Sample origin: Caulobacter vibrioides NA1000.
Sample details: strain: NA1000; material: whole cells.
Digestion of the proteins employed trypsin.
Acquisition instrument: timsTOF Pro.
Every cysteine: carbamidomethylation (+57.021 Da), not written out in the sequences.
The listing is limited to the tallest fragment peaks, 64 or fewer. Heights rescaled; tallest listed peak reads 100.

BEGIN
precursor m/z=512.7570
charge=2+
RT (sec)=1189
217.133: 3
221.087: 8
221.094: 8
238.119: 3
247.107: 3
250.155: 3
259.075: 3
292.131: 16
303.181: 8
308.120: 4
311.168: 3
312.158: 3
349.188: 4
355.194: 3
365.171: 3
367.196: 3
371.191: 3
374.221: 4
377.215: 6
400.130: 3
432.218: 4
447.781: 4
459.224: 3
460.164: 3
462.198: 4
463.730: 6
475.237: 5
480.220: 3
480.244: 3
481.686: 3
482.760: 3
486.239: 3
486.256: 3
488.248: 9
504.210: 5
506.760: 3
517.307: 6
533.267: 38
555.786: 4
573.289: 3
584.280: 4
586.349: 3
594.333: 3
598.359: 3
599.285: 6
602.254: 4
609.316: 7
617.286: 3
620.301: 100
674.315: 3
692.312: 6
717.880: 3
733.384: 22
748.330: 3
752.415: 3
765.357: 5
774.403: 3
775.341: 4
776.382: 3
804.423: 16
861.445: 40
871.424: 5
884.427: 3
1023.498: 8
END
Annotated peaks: {"b2": 221.094, "b3": 292.131, "y3": 303.181, "y7++": 367.196, "y4": 432.218, "y5": 533.267, "y6": 620.301, "y7": 733.384, "y8": 804.423, "y9": 861.445}
Proposed peptides:
- YGALSTEAGR (confident, 99%)
Molecular formula: C43H69N13O16
Error: +0.9 ppm
Cleavages seen: 7 of 9
Protein: histidine kinase (CCNA_01755, A0A0H3CA83)
Position in protein: 468-477
Organism: Caulobacter vibrioides